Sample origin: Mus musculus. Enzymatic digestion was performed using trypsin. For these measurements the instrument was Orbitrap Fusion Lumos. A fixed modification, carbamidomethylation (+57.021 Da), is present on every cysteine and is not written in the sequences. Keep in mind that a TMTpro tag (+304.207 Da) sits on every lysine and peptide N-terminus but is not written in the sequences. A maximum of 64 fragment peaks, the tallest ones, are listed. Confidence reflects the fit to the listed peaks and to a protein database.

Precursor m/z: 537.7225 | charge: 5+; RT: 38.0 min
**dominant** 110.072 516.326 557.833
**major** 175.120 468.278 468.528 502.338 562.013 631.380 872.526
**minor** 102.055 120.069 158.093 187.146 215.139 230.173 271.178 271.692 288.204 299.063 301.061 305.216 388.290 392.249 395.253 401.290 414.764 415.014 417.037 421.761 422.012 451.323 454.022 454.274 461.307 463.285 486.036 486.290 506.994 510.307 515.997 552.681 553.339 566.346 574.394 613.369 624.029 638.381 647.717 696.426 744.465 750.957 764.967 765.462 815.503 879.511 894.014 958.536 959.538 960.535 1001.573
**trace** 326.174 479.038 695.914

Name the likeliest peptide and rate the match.
#1 SALGRPLDKHEGALETLLR [99%]

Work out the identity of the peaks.
mz,ion
102.055,imm E
110.072,imm H
158.093,y1-NH3
175.120,y1
187.146,internal TL-CO
215.139,internal TL
271.178,y2-NH3
288.204,y2
305.216,intact tag
326.174,internal PLD
392.249,b1
395.253,b5++
401.290,y3
463.285,b2
502.338,y4
516.326,b9+++
557.833,b8++
562.013,b10+++
613.369,y5-H2O
624.029,b12+++
631.380,y5
647.717,b13+++
744.465,y6
815.503,y7
872.526,y8
1001.573,y9